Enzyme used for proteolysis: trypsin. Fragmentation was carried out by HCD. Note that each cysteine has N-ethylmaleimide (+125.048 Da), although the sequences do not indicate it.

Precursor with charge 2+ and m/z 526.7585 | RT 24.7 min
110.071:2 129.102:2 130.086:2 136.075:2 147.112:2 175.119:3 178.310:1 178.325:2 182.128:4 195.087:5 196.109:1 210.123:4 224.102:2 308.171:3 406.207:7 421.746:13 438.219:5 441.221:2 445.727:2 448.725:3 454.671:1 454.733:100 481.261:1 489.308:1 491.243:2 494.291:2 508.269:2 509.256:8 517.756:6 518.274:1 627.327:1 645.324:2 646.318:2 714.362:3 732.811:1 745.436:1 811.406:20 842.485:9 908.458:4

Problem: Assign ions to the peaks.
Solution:
175.119,y1
441.221,y3
627.327,y5
811.406,y7
406.207,y7^2
908.458,y8
454.733,y8^2
445.727,y8-18^2
224.102,b3-18
517.756,prec-18^2
110.071,imm H

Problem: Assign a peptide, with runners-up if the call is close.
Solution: GSPPSSVHER (secure, 99%)

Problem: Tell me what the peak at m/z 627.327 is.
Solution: m/z 627.327, ion y5, the last 5 residues (SVHER), charge 1+.

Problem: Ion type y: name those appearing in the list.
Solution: y1, y3, y5, y7 and y8.

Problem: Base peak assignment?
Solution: At m/z 454.733 the ion is y8^2, which denotes the last 8 residues (PPSSVHER), charge 2+.